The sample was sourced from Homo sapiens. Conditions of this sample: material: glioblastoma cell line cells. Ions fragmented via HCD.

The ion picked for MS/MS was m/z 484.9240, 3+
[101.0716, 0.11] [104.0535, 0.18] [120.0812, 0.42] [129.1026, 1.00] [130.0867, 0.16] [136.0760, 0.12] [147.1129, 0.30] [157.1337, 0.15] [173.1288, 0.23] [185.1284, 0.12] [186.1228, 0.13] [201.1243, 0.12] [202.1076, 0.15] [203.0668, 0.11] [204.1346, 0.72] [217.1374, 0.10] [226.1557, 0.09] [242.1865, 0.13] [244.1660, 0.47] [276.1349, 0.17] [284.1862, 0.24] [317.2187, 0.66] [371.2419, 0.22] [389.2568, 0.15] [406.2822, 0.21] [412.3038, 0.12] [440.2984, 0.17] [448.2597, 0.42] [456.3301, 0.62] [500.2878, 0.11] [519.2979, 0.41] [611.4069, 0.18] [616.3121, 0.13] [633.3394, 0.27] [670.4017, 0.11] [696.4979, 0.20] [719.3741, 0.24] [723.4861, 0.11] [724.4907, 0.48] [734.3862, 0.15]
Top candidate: KLFQSDTNAMLGK
How sure: 99%
Mods: none; Monoisotopic mass: 1451.7442 Da; Explained intensity: 61%; Measured neutral mass: 1451.750 Da; Order not shown by the fragments: K1-L2, Q4-D6
Peaks accounted for: 147.1129 y1+, 204.1346 y2+, 317.2187 y3+, 448.2597 y4+, 519.2979 y5+, 633.3394 y6+, 734.3862 y7+, 242.1865 b2+, 389.2568 b3+, 719.3741 b6+, 129.1026 y1-H2O+, 130.0867 y1-NH3+, 186.1228 y2-H2O+, 616.3121 y6-NH3+, 371.2419 b3-H2O+, 500.2878 b4-NH3+, 203.0668 internal SD, 276.1349 internal FQ, 101.0716 Q immonium, 104.0535 M immonium, 120.0812 F immonium